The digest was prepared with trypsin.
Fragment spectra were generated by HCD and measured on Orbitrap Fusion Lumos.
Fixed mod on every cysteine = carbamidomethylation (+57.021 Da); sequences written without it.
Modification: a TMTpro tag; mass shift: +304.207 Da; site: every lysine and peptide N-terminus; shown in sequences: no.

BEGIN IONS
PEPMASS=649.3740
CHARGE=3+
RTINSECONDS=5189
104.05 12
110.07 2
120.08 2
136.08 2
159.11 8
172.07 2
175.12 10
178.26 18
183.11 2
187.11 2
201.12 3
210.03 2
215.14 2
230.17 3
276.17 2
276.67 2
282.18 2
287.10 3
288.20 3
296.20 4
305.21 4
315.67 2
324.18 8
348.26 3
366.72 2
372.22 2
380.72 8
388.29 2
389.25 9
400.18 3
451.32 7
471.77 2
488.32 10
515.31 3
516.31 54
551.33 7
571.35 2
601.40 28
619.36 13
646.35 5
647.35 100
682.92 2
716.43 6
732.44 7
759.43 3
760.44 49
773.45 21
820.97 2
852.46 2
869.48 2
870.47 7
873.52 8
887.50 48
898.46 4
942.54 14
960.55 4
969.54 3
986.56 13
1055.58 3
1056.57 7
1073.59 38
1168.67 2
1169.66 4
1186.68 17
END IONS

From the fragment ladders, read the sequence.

The 3+ precursor ion, m/z 649.3740, has neutral mass 1945.100 Da.

The y-ion series, read from the C-terminus, with a start of 19.018 (water plus a proton):
y1 175.12: +156.10 = R
y2 288.20: +113.08 = L/I
y3 389.25: +101.05 = T
y4 488.32: +99.07 = V
y5 601.40: +113.08 = L/I
y6 716.43: +115.03 = D
y7 773.45: +57.02 = G
y8 887.50: +114.05 = N
y9 986.56: +99.06 = V
y10 1073.59: +87.03 = S
y11 1186.68: +113.09 = L/I
The last y ion falls 759.43 short of MH+, which corresponds to an open gap

Beginning at a proton (1.007), read the b ions from the N-terminus:
b2 516.31: +515.30 = a gap, perhaps N + P, after taking off the terminal +304.21
b3 647.35: +131.04 = M
b4 760.44: +113.09 = L/I
b5 873.52: +113.08 = L/I
b6 960.55: +87.03 = S

Reading, N- to C-terminus: (515.30 Da)MLLSVNGDLVTLR (unresolved stretches are given as masses). L stands for leucine or isoleucine, which have the same mass.

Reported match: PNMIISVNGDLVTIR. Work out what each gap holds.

The gap of 515.30 is (+304.21)-PN, calculated 515.303.
The whole peptide comes to 1945.099 Da, against 1945.100 measured.

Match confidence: 0.99
Explained peaks: 104.05 [M immonium], 159.11 [internal SV-CO], 172.07 [internal NG], 175.12 [y1], 183.11 [internal IS-H2O], 187.11 [internal SV], 201.12 [internal IS], 215.14 [internal TI], 287.10 [internal NGD], 288.20 [y2], 305.21 [cleaved tag], 372.22 [y3-NH3], 389.25 [y3], 400.18 [internal NGDL], 488.32 [y4], 516.31 [b2], 601.40 [y5], 619.36 [a3], 647.35 [b3], 716.43 [y6], 732.44 [a4], 760.44 [b4], 773.45 [y7], 869.48 [y8-H2O], 870.47 [y8-NH3], 873.52 [b5], 887.50 [y8], 942.54 [b6-H2O], 960.55 [b6], 969.54 [y9-NH3], 986.56 [y9], 1055.58 [y10-H2O], 1056.57 [y10-NH3], 1073.59 [y10], 1168.67 [y11-H2O], 1169.66 [y11-NH3], 1186.68 [y11]